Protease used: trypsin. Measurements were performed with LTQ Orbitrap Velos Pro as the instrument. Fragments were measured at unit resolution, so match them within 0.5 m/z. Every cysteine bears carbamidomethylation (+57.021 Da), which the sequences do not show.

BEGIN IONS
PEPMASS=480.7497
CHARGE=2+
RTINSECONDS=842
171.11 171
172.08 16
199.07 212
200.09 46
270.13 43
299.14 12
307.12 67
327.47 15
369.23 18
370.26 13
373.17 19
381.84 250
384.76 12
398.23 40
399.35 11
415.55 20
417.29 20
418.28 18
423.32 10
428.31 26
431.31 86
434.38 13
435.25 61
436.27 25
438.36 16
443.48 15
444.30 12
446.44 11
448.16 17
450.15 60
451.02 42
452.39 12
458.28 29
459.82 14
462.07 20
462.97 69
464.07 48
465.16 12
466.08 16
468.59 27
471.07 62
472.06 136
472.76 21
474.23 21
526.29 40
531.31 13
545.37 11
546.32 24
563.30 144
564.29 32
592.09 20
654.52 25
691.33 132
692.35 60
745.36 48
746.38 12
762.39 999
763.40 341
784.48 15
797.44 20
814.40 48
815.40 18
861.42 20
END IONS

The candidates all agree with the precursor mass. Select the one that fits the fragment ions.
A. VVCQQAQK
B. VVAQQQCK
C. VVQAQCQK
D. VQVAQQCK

B. Count of matched b and y ions: 7 for A, 14 for B, 11 for C and 10 for D.

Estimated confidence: 99%
Labelled peaks:
  762.39 y6
  763.40 y6 M+1
  381.84 y6++
  199.07 b2
  171.11 a2
  563.30 y4
  472.06 p-H2O++
  691.33 y5
  431.31 y7++
  307.12 y2
  435.25 y3
  692.35 y5 M+1
  814.40 b7
  745.36 y6-NH3
  270.13 b3
  526.29 b5
  398.23 b4
  564.29 y4 M+1
  436.27 y3 M+1
  546.32 y4-NH3
  797.44 b7-NH3
  815.40 b7 M+1
  746.38 y6-NH3 M+1
  399.35 b4 M+1